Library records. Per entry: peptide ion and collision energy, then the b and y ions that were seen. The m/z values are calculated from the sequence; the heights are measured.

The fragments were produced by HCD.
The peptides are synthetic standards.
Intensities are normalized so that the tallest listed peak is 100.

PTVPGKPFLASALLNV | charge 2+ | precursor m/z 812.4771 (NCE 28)
199.108	50 [b2]
232.129	72 [y2]
298.176	100 [b3]
345.213	28 [y3]
458.297	7 [y4]
469.279	4 [b9^2+]
548.313	18 [b11^2+]
580.345	19 [b6]
583.832	76 [b12^2+]
640.374	63 [b13^2+]
663.893	7 [y13^2+]
696.916	5 [b14^2+]
713.427	5 [y14^2+]
753.938	9 [b15^2+]
824.466	7 [b8]
937.551	14 [b9]
1008.588	18 [b10]
1044.609	6 [y10]
1166.657	39 [b12]
1279.741	44 [b13]
1326.778	45 [y13]
1392.825	26 [b14]

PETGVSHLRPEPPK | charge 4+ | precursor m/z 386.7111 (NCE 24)
147.113	49 [y1]
227.103	40 [b2]
244.166	20 [y2]
284.160	18 [y5^2+]
325.191	39 [y8^3+]
341.218	58 [y3]
354.201	37 [y9^3+]
385.172	22 [b4]
401.875	88 [b11^3+]
406.231	31 [y11^3+]
418.753	51 [y7^2+]
434.226	100 [b12^3+]
439.914	65 [y12^3+]
484.240	20 [b5]
487.283	60 [y8^2+]
489.262	12 [b9^2+]
530.799	95 [y9^2+]
537.788	18 [b10^2+]
567.314	11 [y5]
580.333	14 [y10^2+]
602.309	57 [b11^2+]
608.844	67 [y11^2+]
650.836	24 [b12^2+]
659.367	17 [y12^2+]

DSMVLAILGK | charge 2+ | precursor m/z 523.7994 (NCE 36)
147.113	18 [y1]
203.066	33 [b2]
204.134	64 [y2]
317.218	92 [y3]
334.107	32 [b3]
430.302	30 [y4]
433.175	9 [b4]
501.340	47 [y5]
614.424	100 [y6]
713.492	60 [y7]
844.532	16 [y8]

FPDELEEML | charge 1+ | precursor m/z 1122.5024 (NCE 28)
360.155	12 [b3]
489.198	42 [b4]
602.282	44 [b5]
731.325	66 [b6]
860.367	100 [b7]
991.408	58 [b8]

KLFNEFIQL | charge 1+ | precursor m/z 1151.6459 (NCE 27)
373.245	5 [y3]
632.340	16 [b5]
763.398	8 [y6]
779.409	34 [b6]
892.493	100 [b7]
1020.551	54 [b8]

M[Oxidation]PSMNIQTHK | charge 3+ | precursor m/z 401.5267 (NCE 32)
147.113	100 [y1]
193.113	4 [y3^2+]
245.095	39 [b2]
284.172	64 [y2]
313.685	21 [y5^2+]
332.127	21 [b3]
370.706	9 [y6^2+]
385.219	79 [y3]
436.226	7 [y7^2+]
479.742	7 [y8^2+]
513.278	56 [y4]
528.269	7 [y9^2+]
577.211	39 [b5]
626.362	27 [y5]
740.405	26 [y6]
871.445	9 [y7]
958.477	18 [y8]